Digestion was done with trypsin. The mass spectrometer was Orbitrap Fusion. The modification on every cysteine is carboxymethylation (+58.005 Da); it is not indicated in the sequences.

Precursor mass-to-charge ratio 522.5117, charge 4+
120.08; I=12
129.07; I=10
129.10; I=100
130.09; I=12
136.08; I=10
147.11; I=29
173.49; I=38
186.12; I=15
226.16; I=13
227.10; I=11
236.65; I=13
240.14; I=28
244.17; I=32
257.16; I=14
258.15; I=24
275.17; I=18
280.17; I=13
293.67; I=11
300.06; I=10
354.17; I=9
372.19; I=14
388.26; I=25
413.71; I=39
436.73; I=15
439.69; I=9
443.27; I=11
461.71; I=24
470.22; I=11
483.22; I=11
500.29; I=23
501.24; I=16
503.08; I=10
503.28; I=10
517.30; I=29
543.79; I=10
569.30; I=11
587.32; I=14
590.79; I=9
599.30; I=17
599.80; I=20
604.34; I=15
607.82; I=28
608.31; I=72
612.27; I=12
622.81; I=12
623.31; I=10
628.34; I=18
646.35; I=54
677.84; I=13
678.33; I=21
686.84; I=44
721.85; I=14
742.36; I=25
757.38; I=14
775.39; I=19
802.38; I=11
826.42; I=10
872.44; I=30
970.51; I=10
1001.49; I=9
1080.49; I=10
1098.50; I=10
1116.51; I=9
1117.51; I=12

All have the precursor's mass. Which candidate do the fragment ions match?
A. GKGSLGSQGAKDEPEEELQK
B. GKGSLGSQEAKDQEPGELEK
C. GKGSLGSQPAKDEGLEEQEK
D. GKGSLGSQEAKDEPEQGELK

Best fit: A

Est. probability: 99%
Fragment assignments: internal GA 129.07 | y1-H2O 129.10 | y1-NH3 130.09 | y1 147.11 | b2 186.12 | internal EP 227.10 | y2-H2O 257.16 | y2-NH3 258.15 | y2 275.17 | y3 388.26 | b10-NH3++ 413.71 | y7++ 436.73 | b5 443.27 | b6 500.29 | y8++ 501.24 | y4 517.30 | b12++ 543.79 | b7-H2O 569.30 | b7 587.32 | b13-H2O++ 599.30 | b13-NH3++ 599.80 | b13++ 608.31 | y10++ 622.81 | y5-H2O 628.34 | y5 646.35 | y12-H2O++ 677.84 | y12-NH3++ 678.33 | y12++ 686.84 | y13-NH3++ 742.36 | y6-H2O 757.38 | y6 775.39 | b10-NH3 826.42 | y7 872.44 | y8 1001.49 | y9-H2O 1098.50 | y9 1116.51 | y9 M+1 1117.51